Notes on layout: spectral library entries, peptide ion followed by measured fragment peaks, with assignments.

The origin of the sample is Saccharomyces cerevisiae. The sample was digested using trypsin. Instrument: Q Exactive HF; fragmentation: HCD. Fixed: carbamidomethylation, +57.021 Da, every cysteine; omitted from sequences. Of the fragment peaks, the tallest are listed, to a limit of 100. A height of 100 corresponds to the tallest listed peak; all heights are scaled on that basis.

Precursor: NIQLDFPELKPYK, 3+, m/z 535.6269
[
mass=101.071;height=15.0 imm(Q)
mass=102.055;height=5.1 imm(E)
mass=110.072;height=11.5
mass=114.092;height=3.4
mass=115.087;height=3.5
mass=120.081;height=99.3 imm(F)
mass=129.066;height=3.1
mass=129.102;height=29.0 y1-H2O
mass=130.086;height=12.2 y1-NH3
mass=132.102;height=4.2
mass=136.076;height=12.9 imm(Y)
mass=141.102;height=13.4
mass=143.118;height=4.2
mass=147.113;height=17.9 y1
mass=152.057;height=4.0
mass=155.118;height=15.9
mass=157.133;height=4.8
mass=159.092;height=8.0
mass=169.133;height=3.8
mass=171.112;height=4.5
mass=171.149;height=3.2
mass=173.129;height=7.3
mass=174.056;height=3.1
mass=175.119;height=3.9
mass=177.102;height=3.8
mass=183.113;height=20.8
mass=183.149;height=5.5
mass=187.108;height=10.6
mass=187.144;height=6.7
mass=188.071;height=5.3
mass=196.144;height=5.2
mass=197.129;height=14.9
mass=199.108;height=5.2 internal PE-CO
mass=199.180;height=23.0
mass=200.139;height=100.0 a2
mass=201.123;height=10.3 internal LD-CO
mass=205.097;height=10.9
mass=211.108;height=3.3 b2-NH3
mass=212.339;height=3.1
mass=212.364;height=8.7
mass=214.155;height=13.6 internal IQ-CO
mass=215.139;height=4.6
mass=217.098;height=3.7
mass=224.139;height=5.5
mass=225.123;height=9.4
mass=226.119;height=9.9
mass=227.103;height=16.0 internal PE
mass=227.175;height=6.1
mass=228.134;height=20.1 b2
mass=229.117;height=9.1 internal LD
mass=233.129;height=5.2 internal PY-CO
mass=233.165;height=8.5
mass=235.108;height=10.6 internal DF-CO
mass=242.150;height=11.7 internal IQ
mass=242.184;height=7.7 internal LK
mass=244.166;height=4.0
mass=252.134;height=3.2
mass=258.144;height=9.5
mass=261.124;height=5.5 internal PY
mass=261.160;height=10.3
mass=263.103;height=3.1 internal DF
mass=270.145;height=3.7
mass=276.135;height=10.0
mass=310.177;height=5.0 y2
mass=316.129;height=3.3
mass=318.145;height=3.7
mass=322.139;height=3.7
mass=332.198;height=3.5
mass=339.165;height=10.8 b3-NH3
mass=340.143;height=7.9
mass=340.191;height=13.9
mass=356.193;height=5.2 b3
mass=357.176;height=8.2 internal QLD
mass=377.217;height=4.0
mass=389.219;height=5.8 y3-H2O
mass=407.229;height=39.6 y3
mass=428.751;height=5.1 y7-H2O²⁺
mass=437.755;height=34.3 y7²⁺
mass=468.283;height=14.4 internal PELK
mass=486.233;height=3.9
mass=511.290;height=10.7 y8²⁺
mass=561.337;height=3.4
mass=615.346;height=3.3
mass=625.341;height=3.7 y10²⁺
mass=640.338;height=4.3
mass=648.406;height=7.9 y5
mass=680.369;height=8.0 y11-H2O²⁺
mass=680.870;height=9.4 y11-H2O²⁺ 13C
mass=681.359;height=4.6
mass=725.429;height=5.5
mass=728.392;height=4.3
mass=741.440;height=4.1
mass=742.447;height=4.9
mass=753.421;height=6.0
mass=777.454;height=7.7 y6
mass=843.498;height=6.9
mass=874.502;height=38.2 y7
mass=921.512;height=5.4
mass=1021.573;height=7.4 y8
mass=1136.602;height=10.0 y9
]
Probability: 99%

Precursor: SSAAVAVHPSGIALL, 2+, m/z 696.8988
[
mass=101.071;height=22.2
mass=102.056;height=18.2
mass=110.072;height=42.3 imm(H)
mass=120.081;height=100.0
mass=126.055;height=24.9
mass=129.102;height=61.9
mass=130.087;height=40.5
mass=132.102;height=22.3 y1
mass=133.043;height=22.4
mass=136.076;height=55.2
mass=143.118;height=14.5
mass=147.076;height=17.4 a2
mass=147.113;height=81.0
mass=157.061;height=22.3 b2-H2O
mass=157.134;height=21.6
mass=159.076;height=28.6
mass=159.092;height=12.9
mass=159.113;height=11.1
mass=166.087;height=19.8
mass=169.134;height=28.1
mass=171.113;height=15.0
mass=173.129;height=57.1
mass=175.072;height=16.3 b2
mass=175.119;height=10.9
mass=183.150;height=72.1
mass=185.129;height=22.6
mass=185.165;height=11.3
mass=187.108;height=12.0
mass=187.144;height=20.4
mass=195.113;height=14.1
mass=197.129;height=31.7
mass=201.124;height=90.4
mass=202.083;height=14.0
mass=211.144;height=90.3
mass=215.139;height=94.0
mass=216.098;height=11.4
mass=218.060;height=28.7
mass=228.098;height=57.4 b3-H2O
mass=229.122;height=27.0
mass=240.134;height=14.3
mass=242.150;height=17.8
mass=243.134;height=85.1
mass=244.166;height=26.4
mass=245.189;height=27.5 y2
mass=246.104;height=34.2
mass=246.129;height=18.3
mass=246.182;height=14.6
mass=253.116;height=16.0
mass=260.198;height=10.8
mass=270.181;height=10.9
mass=272.161;height=19.6
mass=274.123;height=31.3
mass=282.181;height=69.5
mass=299.136;height=10.9 b4-H2O
mass=300.156;height=13.8
mass=317.146;height=43.2 b4
mass=331.143;height=36.6
mass=355.161;height=13.3
mass=357.250;height=68.2
mass=467.708;height=18.4
mass=476.713;height=11.7
mass=487.160;height=31.4
mass=487.253;height=17.8 b6
mass=500.788;height=28.5
mass=501.289;height=36.8
mass=519.296;height=14.2
mass=545.280;height=10.9
mass=549.316;height=26.9
mass=549.815;height=52.0
mass=551.282;height=11.7
mass=563.297;height=12.1
mass=570.197;height=12.8
mass=576.318;height=71.7
mass=596.287;height=14.3
mass=597.838;height=13.0
mass=598.341;height=37.0
mass=606.256;height=12.8
mass=624.410;height=19.5
mass=662.360;height=14.9
mass=670.416;height=19.0 y7
mass=689.402;height=31.0
mass=723.377;height=28.0 b8
mass=733.408;height=24.7
mass=768.337;height=12.2
mass=786.414;height=11.1
mass=790.450;height=77.1
mass=832.469;height=16.5
mass=866.926;height=10.9
mass=889.522;height=19.3
mass=903.517;height=18.8
mass=912.559;height=16.4
mass=964.489;height=16.3 b11
mass=976.544;height=12.5
mass=977.580;height=15.6 y10
mass=1000.571;height=22.0
mass=1001.574;height=28.4
mass=1077.570;height=23.4 b12
mass=1098.610;height=12.6
mass=1120.619;height=26.7 a13
mass=1148.609;height=69.8 b13
]
Probability: 99%

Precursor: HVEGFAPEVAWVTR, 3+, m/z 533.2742
[
mass=101.071;height=8.3
mass=102.055;height=10.5 imm(E)
mass=110.072;height=33.2 imm(H)
mass=120.081;height=80.6 imm(F)
mass=127.087;height=12.2
mass=129.102;height=33.1
mass=130.065;height=6.3
mass=130.087;height=14.9
mass=136.075;height=29.1
mass=141.102;height=8.3
mass=143.118;height=11.8
mass=147.113;height=26.0
mass=155.118;height=8.9
mass=157.134;height=81.2
mass=158.092;height=6.4 y1-NH3
mass=159.091;height=34.2 imm(W)
mass=159.113;height=23.0
mass=169.097;height=22.3
mass=169.133;height=12.6
mass=171.076;height=8.9
mass=171.113;height=14.8
mass=173.128;height=27.8
mass=175.119;height=45.9 y1
mass=183.113;height=13.7
mass=185.129;height=27.8
mass=187.107;height=13.0
mass=187.144;height=6.2
mass=189.087;height=23.2
mass=197.128;height=7.5
mass=199.108;height=38.8
mass=199.181;height=15.4
mass=200.139;height=42.6
mass=201.124;height=28.9
mass=205.097;height=8.0
mass=209.055;height=7.3
mass=209.139;height=20.6 a2
mass=215.138;height=7.5
mass=217.081;height=20.8
mass=227.103;height=68.4
mass=227.174;height=6.2
mass=228.134;height=11.1
mass=229.118;height=7.4
mass=233.165;height=5.5
mass=234.144;height=9.2
mass=237.135;height=27.8 b2
mass=248.160;height=7.0
mass=258.122;height=10.4
mass=259.140;height=8.6 y2-NH3
mass=272.647;height=10.0 y4-NH3²⁺
mass=276.166;height=14.3 y2
mass=281.159;height=6.9 y4²⁺
mass=283.143;height=12.8
mass=284.158;height=6.2
mass=286.141;height=6.2 internal VEG
mass=306.145;height=8.1
mass=316.159;height=6.9
mass=326.172;height=18.2 internal PEV
mass=334.176;height=17.8
mass=335.179;height=39.8
mass=348.166;height=10.7 b3-H2O
mass=366.175;height=6.9 b3
mass=375.235;height=36.6 y3
mass=401.287;height=12.4
mass=404.223;height=8.7
mass=423.198;height=14.2 b4
mass=470.253;height=7.4 y8-H2O²⁺
mass=479.264;height=17.3 y8²⁺
mass=515.254;height=18.3
mass=516.312;height=8.7
mass=542.276;height=13.6 a5
mass=561.315;height=77.1 y4
mass=569.291;height=8.0
mass=570.266;height=36.0 b5
mass=586.314;height=7.7
mass=613.312;height=20.9 a6
mass=631.229;height=26.9
mass=632.352;height=85.9 y5
mass=641.304;height=100.0 b6
mass=658.855;height=7.4
mass=663.384;height=14.8
mass=664.386;height=27.7
mass=674.366;height=6.9
mass=731.419;height=56.2 y6
mass=744.315;height=11.0
mass=754.359;height=5.5
mass=764.401;height=6.1
mass=765.409;height=13.3
mass=793.429;height=15.8
mass=831.345;height=20.8
mass=837.431;height=16.2
mass=839.419;height=5.6
mass=842.445;height=7.9 y7-H2O
mass=848.443;height=8.6
mass=860.462;height=26.4 y7
mass=867.399;height=48.8 b8
mass=878.498;height=10.3
mass=879.461;height=23.6
mass=880.461;height=95.3
mass=902.391;height=5.5
mass=957.519;height=15.8 y8
]
Probability: 99%